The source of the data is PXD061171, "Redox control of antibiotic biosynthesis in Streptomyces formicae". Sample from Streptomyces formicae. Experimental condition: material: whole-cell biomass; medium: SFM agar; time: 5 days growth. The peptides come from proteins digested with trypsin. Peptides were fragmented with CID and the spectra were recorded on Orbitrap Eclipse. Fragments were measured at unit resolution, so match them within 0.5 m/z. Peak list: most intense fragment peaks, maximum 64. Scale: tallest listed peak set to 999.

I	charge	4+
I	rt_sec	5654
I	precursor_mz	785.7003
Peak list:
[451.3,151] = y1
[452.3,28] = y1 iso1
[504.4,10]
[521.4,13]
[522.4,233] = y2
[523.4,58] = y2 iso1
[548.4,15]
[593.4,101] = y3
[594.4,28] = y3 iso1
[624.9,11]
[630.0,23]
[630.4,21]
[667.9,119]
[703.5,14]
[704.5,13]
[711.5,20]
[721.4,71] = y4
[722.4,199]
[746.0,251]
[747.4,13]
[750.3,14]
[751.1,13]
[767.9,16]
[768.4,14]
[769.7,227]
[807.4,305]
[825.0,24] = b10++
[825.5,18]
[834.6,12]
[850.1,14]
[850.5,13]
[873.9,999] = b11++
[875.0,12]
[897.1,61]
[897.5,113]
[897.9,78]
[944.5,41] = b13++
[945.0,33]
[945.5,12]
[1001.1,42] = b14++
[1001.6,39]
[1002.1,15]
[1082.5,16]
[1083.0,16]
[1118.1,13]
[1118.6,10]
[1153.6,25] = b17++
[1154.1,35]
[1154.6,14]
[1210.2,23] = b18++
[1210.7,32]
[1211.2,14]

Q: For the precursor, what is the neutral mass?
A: Applying (m/z − 1.00728) × 4 yields 3138.772 Da.

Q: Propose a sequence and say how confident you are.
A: [TMTpro]-VAPK[TMTpro]EDGDLDPAALYAAIQAAK[TMTpro]
Est. probability: 0.99

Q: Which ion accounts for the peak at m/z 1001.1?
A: The peak at m/z 1001.1 is b14++: the first 14 residues (VAPKEDGDLDPAAL), charge 2+.

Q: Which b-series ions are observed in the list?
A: b10, b11, b13, b14, b17 and b18.